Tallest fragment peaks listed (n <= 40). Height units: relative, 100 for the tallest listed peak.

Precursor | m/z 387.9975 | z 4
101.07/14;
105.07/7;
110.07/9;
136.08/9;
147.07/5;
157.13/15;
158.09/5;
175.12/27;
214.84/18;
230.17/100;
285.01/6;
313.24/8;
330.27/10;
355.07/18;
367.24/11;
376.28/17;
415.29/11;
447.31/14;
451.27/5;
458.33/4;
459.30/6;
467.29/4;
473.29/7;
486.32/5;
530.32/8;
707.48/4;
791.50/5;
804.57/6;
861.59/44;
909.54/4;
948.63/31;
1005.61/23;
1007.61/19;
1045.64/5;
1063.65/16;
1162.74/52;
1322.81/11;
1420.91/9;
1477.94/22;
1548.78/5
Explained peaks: 376.28 [y1], 447.31 [y2], 804.57 [y3], 861.59 [y4], 948.63 [y5], 1063.65 [y6], 1420.91 [y7], 1477.94 [y8], 486.32 [b3], 1045.64 [y6-H2O], 101.07 [a2], 458.33 [a3], 530.32 [internal-GK(tmt)D], 230.17 [whole tag]
Leading candidate: AGK(tmt)DSGK(tmt)AK(tmt) - almost certain, 99%
Molecular formula: C59[13C]12H124N15[15N]3O19; Mass error: +0.3 ppm; Matched intensity: 49%; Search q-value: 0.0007; Neutral mass: 1547.961 Da

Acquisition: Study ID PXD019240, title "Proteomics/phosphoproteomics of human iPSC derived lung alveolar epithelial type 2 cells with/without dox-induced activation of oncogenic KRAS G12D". organism=Homo sapiens. Sample details: strain: iPSC line with NKX2-1 GFP and SFTPC tdTomato reporters; material: iPSC-derived alveolar epithelial type 2 cells; genotype: doxycycline-inducible KRAS G12D in AAVS1; extract: whole proteome; tmt mix: doxycycline vs vehicle. Proteins were subjected to digestion with trypsin. Instrument: Q Exactive HF-X. Multiply charged fragments may be listed at their singly charged m/z, since the data were charge-deconvoluted.